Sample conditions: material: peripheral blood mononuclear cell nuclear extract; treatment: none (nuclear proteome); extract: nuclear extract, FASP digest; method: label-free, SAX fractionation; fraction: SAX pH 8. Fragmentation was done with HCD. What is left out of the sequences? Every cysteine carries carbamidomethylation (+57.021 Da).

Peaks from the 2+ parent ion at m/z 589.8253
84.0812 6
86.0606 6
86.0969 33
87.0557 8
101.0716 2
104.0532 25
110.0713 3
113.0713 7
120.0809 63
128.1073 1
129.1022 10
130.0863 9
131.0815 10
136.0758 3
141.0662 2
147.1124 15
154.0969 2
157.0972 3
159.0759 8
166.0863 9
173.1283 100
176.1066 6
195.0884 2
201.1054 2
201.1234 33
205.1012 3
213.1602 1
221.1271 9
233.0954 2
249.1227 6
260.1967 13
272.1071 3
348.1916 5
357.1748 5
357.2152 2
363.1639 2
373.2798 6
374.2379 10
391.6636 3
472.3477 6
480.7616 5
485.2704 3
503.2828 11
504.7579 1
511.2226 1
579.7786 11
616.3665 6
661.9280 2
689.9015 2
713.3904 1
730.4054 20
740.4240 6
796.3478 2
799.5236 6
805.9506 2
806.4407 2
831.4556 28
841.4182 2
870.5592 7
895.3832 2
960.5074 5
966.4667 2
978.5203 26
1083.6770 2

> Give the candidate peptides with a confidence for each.
SLFTNLENLK - 99%

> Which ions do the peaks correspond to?
147.1124 [y1+ +K]; 260.1967 [y2+ +L]; 374.2379 [y3+ +N]; 503.2828 [y4+ +E]; 616.3665 [y5+ +L]; 730.4054 [y6+ +N]; 831.4556 [y7+ +T]; 978.5203 [y8+ +F]; 201.1234 [b2+ +SL]; 348.1916 [b3+ +F]; 129.1022 [y1-H2O+]; 130.0863 [y1-NH3+]; 357.2152 [y3-NH3+]; 485.2704 [y4-H2O+]; 960.5074 [y8-H2O+]; 480.7616 [y8-H2O++]; 173.1283 [a2+]; 221.1271 [int. FT-CO]; 249.1227 [int. FT]; 357.1748 [int. NLE]; 363.1639 [int. FTN]; 84.0812 [Imm-K-NH3]; 86.0969 [Imm-L/I]; 87.0557 [Imm-N]; 120.0809 [Imm-F]

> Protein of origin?
Platelet glycoprotein V (GP5, P40197), residues 164 to 173.

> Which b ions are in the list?
b2 and b3.